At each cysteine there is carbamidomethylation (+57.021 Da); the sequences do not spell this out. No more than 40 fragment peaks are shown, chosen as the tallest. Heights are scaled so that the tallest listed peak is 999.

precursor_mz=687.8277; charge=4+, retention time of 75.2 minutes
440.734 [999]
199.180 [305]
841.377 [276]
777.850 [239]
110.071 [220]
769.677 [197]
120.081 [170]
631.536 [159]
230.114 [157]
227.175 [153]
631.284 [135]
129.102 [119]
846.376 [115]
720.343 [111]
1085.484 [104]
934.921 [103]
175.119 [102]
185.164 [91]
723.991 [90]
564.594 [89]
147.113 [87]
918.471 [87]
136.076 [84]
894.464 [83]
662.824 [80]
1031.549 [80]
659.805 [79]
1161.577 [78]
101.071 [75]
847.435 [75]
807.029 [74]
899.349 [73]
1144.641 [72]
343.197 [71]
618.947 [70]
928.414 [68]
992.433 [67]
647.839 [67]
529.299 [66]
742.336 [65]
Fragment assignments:
175.119	y1 +R
440.734	y7++
662.824	y11++
720.343	y12++ +D
777.850	y13++ +D
846.376	y14++ +H
564.594	y14+++
618.947	y15+++ +Y
992.433	y16++ +E
1085.484	y18++ +SV
723.991	y18+++
769.677	y19+++ +H
841.377	y21+++ +SQ
631.284	y21++++
227.175	b2 +LL
894.464	b8
934.921	b16++
199.180	a2
101.071	immonium Q
110.071	immonium H
136.076	immonium Y
631.536	y21++++ isotope
Assignment: LLSQHSVEYHDDELSDLRGESYR
How sure: 0.99
Modified residues: none | Calculated monoisotopic mass: 2747.2787 Da | Mass error: +1.1 ppm | Explained intensity: 71% | Cleavages seen: 11 of 22 | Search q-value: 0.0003 | Observed mass: 2747.282 Da | Stretches of unproven order: S3-Q4, S6-V7, E13-D16, L17-Y22

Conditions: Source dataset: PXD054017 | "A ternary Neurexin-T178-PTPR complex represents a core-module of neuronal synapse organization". Species listed for the study: Mus musculus and Rattus norvegicus. Sample details: material: brain membrane fraction; treatment: none (input membranes); method: Q Exactive HF-X, HCD top25. Proteins were proteolysed with trypsin. Note that fragmentation was by HCD.